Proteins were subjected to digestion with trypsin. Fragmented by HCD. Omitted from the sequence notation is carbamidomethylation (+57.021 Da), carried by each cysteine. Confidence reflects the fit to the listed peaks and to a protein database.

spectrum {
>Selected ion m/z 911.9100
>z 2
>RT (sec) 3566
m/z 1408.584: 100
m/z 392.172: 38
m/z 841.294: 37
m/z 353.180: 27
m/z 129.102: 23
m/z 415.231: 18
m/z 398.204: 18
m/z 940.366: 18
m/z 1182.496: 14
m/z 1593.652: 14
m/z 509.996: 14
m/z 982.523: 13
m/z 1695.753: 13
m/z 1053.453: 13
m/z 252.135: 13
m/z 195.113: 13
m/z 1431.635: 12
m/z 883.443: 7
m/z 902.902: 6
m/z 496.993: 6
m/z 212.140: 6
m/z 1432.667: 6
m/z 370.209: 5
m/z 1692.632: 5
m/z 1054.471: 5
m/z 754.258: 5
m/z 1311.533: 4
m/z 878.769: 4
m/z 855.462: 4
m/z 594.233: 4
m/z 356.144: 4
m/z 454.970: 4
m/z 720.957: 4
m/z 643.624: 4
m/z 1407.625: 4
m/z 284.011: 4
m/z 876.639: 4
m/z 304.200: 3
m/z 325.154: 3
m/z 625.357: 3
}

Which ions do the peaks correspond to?
y3 +CGR: 392.17
y5 +SD: 594.23
y6 +C: 754.26
y7 +S: 841.29
y8 +V: 940.37
y9 +L: 1053.45
y10 +E: 1182.50
y11 +E: 1311.53
y12 +P: 1408.58
y14 +GQ: 1593.65
b4: 415.23
b8: 883.44
b9 +V: 982.52
b13: 1431.64
b2-H2O: 212.14
b4-NH3: 398.20
a8: 855.46
prec-H2O²⁺: 902.90
internal PEE: 356.14

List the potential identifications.
KTGQPEELVSCSDCGR (99%)

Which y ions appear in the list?
y3, y5, y6, y7, y8, y9, y10, y11, y12 and y14.